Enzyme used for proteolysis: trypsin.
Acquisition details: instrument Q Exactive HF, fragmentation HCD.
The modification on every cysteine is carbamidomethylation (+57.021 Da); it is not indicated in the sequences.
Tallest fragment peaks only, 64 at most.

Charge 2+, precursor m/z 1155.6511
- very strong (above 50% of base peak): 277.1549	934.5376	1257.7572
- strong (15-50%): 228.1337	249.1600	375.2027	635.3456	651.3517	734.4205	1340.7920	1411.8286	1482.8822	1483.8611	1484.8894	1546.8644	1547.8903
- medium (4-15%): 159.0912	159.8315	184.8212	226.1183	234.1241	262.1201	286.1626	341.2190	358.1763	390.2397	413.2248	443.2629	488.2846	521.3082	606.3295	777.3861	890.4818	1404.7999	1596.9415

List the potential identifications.
YLLNFIAAM[Oxidation]PLISLVNNFLK
Confidence in the match: secure

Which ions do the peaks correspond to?
521.3082 is y4 | 635.3456 is y5 | 734.4205 is y6 | 934.5376 is y8 | 1257.7572 is y11 | 1404.7999 is y12 | 1546.8644 is y14 | 277.1549 is b2 | 390.2397 is b3 | 651.3517 is b5 | 1340.7920 is y12-CH4SO | 1411.8286 is y13-CH4SO | 249.1600 is a2 | 228.1337 is int. LN | 234.1241 is int. NF-CO | 262.1201 is int. NF | 341.2190 is int. LLN | 375.2027 is int. LNF | 488.2846 is int. LLNF

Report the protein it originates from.
ATP-binding cassette sub-family D member 3 (ABCD3, P28288), residues 125 to 144.

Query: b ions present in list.
b2, b3 and b5.